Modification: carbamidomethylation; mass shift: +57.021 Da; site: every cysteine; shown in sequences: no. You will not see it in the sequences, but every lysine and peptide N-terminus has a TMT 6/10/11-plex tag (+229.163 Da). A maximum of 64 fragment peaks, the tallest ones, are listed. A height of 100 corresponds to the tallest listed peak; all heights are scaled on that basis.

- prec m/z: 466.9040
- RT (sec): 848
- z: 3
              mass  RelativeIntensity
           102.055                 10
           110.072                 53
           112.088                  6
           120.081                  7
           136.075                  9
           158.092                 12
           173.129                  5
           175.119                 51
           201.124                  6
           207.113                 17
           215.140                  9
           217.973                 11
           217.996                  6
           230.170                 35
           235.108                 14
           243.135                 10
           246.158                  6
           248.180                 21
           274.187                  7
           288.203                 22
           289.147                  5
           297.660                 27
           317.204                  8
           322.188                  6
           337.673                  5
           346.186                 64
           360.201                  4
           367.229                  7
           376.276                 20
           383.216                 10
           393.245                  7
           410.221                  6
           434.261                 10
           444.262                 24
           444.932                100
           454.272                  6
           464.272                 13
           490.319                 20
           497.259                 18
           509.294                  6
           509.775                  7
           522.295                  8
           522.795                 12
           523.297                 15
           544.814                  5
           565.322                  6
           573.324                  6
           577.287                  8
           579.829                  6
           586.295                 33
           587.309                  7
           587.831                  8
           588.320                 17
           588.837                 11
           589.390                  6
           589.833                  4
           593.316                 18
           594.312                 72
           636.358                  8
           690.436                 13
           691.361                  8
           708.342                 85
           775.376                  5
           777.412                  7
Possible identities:
1. SFEDPPNHAR: 99%
Modifications: only the fixed ones
Explained intensity: 49%
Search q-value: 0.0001
Measured neutral mass: 1397.690 Da
Residues the ladder does not order: none
Fragment matches:
- 175.12: y(1)+ +R
- 246.16: y(2)+ +A
- 383.22: y(3)+ +H
- 497.26: y(4)+ +N
- 594.31: y(5)+ +P
- 297.66: y(5)++
- 691.36: y(6)+ +P
- 346.19: y(6)++
- 317.20: b(1)+ +S
- 464.27: b(2)+ +F
- 593.32: b(3)+ +E
- 708.34: b(4)+ +D
- 158.09: y(1)-NH3+
- 289.15: y(5)-NH3++
- 337.67: y(6)-NH3++
- 565.32: a(3)+
- 102.06: Imm-E
- 110.07: Imm-H
- 112.09: Imm-R-NH3
- 120.08: Imm-F
- 230.17: intact tag

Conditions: The specimen is from Rattus norvegicus. Experimental condition: material: adenohypophysis; multiplexed conditions: negative control and GnRH (gonadorelin) treated. The sample was digested using trypsin. These are HCD spectra acquired on Q Exactive HF.